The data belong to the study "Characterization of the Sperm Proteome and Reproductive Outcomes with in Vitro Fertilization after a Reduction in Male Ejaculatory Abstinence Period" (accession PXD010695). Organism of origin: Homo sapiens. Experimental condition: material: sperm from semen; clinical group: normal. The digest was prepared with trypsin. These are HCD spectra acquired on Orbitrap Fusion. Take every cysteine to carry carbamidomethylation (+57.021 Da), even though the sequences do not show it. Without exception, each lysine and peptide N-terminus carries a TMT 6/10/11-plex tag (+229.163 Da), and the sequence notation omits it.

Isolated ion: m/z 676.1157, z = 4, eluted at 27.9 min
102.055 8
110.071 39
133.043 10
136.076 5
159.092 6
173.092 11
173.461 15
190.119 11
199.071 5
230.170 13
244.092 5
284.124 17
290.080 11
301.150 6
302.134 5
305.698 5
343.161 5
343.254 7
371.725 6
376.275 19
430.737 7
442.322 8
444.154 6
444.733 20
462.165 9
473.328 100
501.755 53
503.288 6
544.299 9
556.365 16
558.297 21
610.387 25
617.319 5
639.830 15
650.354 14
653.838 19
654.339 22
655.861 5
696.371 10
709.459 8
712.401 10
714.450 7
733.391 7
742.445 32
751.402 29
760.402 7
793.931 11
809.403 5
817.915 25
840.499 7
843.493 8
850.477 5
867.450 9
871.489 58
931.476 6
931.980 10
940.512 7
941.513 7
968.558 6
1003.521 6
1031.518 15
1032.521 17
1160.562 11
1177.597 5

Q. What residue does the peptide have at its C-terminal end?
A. K, lysine.

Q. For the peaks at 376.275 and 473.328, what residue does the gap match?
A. That is a gap of 97.053, so it matches proline (P) (residue mass 97.053).

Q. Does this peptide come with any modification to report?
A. No, none.

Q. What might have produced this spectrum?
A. CLFTHNIYLQDVQMVHPK - 99%

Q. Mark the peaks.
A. 110.071 [imm(H)], 133.043 [imm(C(cam))], 136.076 [imm(Y)], 230.170 [whole tag], 244.092 [int. QD], 305.698 [y3++], 343.161 [int. QDV], 376.275 [y1], 444.733 [b5++], 473.328 [y2], 501.755 [b6++], 503.288 [b2], 558.297 [b7++], 610.387 [y3], 639.830 [b8++], 650.354 [b3], 655.861 [y9++], 696.371 [b9++], 709.459 [y4], 712.401 [y10++], 733.391 [b4-H2O], 751.402 [b4], 760.402 [b10++], 793.931 [y11++], 809.403 [b11-NH3++], 817.915 [b11++], 840.499 [y5], 850.477 [y12++], 867.450 [b12++], 931.476 [b13++], 931.980 [b13++ isotope], 968.558 [y6]

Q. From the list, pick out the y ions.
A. y1, y2, y3, y4, y5, y6, y9, y10, y11 and y12.